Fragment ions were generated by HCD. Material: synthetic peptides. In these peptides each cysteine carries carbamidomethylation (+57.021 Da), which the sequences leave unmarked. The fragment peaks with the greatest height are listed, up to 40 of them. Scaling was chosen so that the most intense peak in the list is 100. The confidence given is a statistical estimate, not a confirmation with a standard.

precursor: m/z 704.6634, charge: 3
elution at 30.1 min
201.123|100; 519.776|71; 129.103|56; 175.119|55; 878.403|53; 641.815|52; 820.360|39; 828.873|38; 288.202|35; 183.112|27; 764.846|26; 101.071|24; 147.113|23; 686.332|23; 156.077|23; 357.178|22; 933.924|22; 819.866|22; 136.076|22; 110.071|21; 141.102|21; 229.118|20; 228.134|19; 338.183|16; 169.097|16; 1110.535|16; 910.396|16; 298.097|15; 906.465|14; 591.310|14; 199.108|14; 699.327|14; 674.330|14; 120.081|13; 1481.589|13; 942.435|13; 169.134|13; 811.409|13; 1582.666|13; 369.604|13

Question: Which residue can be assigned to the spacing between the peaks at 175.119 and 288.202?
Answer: Subtraction gives 113.083, which matches the residue mass of leucine or isoleucine (L/I) (113.084).

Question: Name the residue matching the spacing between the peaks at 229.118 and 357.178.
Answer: The difference is 128.060, which corresponds to glutamine (Q), residue mass 128.059.

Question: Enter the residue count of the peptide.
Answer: 17 amino acid residues.

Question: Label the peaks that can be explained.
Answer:
* 175.119 = y1+ +R
* 288.202 = y2+ +L
* 811.409 = y6+
* 519.776 = y8++ +AR
* 641.815 = y10++ +ED
* 699.327 = y11++ +D
* 764.846 = y12++ +M
* 828.873 = y13++ +Q
* 878.403 = y14++ +V
* 942.435 = y15++ +Q
* 229.118 = b2+ +DL
* 357.178 = b3+ +Q
* 819.866 = y13-H2O++
* 820.360 = y13-NH3++
* 933.924 = y15-NH3++
* 201.123 = a2+
* 228.134 = internal-QV
* 101.071 = imm. Q
* 110.071 = imm. H

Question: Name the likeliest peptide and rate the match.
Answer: DLQVQMDEDARQHEELR
Probability correct: 0.99
Other candidates: nothing close

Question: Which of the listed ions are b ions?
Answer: b2 and b3.

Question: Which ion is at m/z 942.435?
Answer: The signal at m/z 942.435 corresponds to y15++, namely the last 15 residues (QVQMDEDARQHEELR), charge 2+.

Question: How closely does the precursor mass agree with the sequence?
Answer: Computed m/z 704.6640, giving -0.9 ppm error.

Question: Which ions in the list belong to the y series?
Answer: y1, y2, y6, y8, y10, y11, y12, y13, y14 and y15.